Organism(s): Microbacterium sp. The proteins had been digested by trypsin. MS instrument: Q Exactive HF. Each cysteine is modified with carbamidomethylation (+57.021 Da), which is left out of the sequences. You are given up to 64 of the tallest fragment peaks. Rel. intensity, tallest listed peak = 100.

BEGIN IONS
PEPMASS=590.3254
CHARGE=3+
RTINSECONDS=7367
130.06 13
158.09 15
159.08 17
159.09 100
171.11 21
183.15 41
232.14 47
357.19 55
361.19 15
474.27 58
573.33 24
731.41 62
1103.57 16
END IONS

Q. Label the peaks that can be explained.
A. {"158.09": "y1-NH3", "159.08": "int SA", "159.09": "Imm-W", "171.11": "b2", "232.14": "y2", "357.19": "b3", "361.19": "y3", "474.27": "y4", "573.33": "y5", "731.41": "y7", "1103.57": "y11"}

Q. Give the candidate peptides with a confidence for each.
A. VAWVPLSDAVSAVLEGR
Certainty: 99%

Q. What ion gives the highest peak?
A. m/z 159.09 corresponds to Imm-W, i.e. the immonium ion of tryptophan.